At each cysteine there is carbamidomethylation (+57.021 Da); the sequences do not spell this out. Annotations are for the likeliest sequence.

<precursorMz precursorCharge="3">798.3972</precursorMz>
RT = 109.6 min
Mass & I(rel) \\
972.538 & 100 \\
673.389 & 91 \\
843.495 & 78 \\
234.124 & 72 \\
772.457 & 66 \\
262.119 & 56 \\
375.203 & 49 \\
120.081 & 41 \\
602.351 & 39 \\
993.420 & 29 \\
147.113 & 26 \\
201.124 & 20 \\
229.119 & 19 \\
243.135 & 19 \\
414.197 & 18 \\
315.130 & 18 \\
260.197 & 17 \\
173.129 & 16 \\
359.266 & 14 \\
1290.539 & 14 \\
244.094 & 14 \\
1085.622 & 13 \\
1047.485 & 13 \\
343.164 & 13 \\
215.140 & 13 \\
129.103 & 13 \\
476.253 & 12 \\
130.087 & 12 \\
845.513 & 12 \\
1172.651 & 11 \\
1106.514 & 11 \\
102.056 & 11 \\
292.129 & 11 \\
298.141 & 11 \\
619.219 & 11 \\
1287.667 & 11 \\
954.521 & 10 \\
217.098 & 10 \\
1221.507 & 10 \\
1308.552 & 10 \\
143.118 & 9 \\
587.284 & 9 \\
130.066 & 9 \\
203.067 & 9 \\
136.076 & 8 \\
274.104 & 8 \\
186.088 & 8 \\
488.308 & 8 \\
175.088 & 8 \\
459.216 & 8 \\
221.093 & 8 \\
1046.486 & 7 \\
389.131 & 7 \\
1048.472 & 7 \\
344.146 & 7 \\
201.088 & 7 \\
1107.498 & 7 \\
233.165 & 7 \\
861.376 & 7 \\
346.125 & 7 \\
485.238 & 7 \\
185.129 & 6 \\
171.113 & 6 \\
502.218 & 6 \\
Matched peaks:
| m/z | ion |
|---|---|
| 147.113 | y1 |
| 260.197 | y2 |
| 359.266 | y3 |
| 488.308 | y4 |
| 602.351 | y5 |
| 673.389 | y6 |
| 772.457 | y7 |
| 843.495 | y8 |
| 972.538 | y9 |
| 1085.622 | y10 |
| 1172.651 | y11 |
| 262.119 | b2 |
| 375.203 | b3 |
| 476.253 | b4 |
| 993.420 | b9 |
| 1308.552 | b12 |
| 129.103 | y1-H2O |
| 130.087 | y1-NH3 |
| 954.521 | y9-H2O |
| 587.284 | b5-H2O |
| 1290.539 | b12-H2O |
| 234.124 | a2 |
| 143.118 | int. AV-CO |
| 171.113 | int. AV |
| 173.129 | int. SI-CO |
| 186.088 | int. AN |
| 201.088 | int. EA |
| 201.124 | int. SI |
| 203.067 | int. DS |
| 215.140 | int. LT |
| 229.119 | int. DL |
| 243.135 | int. IE |
| 244.094 | int. NE |
| 274.104 | int. DSA |
| 315.130 | int. ANE |
| 343.164 | int. NEV |
| 344.146 | int. DLD |
| 346.125 | int. TQ[Deamidated]D |
| 389.131 | int. DSAD |
| 414.197 | int. VANE |
| 102.056 | imm E |
| 120.081 | imm F |
Candidates, best first: {"NFLTQ[Deamidated]DSADLDSIEAVANEVLK": "firm"}
Mods: deamidation on Q5
Chemical formula: C103H165N25O40
Theoretical neutral mass: 2392.1646 Da
Precursor mass error: +2.2 ppm
Explained intensity: 84%
Backbone bonds with an ion: 15 of 21
From protein: Laminin subunit beta-1 (LAMB1, P07942)
Taxon: Homo sapiens
Order not shown by the fragments: N1-F2, Q5-D9, L10-D11

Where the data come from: Sample source (organism): Homo sapiens. Sample conditions: material: cultured cells; method: SILAC triplex (light, medium, heavy), Q Exactive HCD DDA; mixed cell types: embryonic stem cells, embryonic stem cell-derived MSC, bone marrow-derived MSC; extract: chromatin-bound protein fraction; fraction: 1. Digested with trypsin. Fragmentation method: HCD.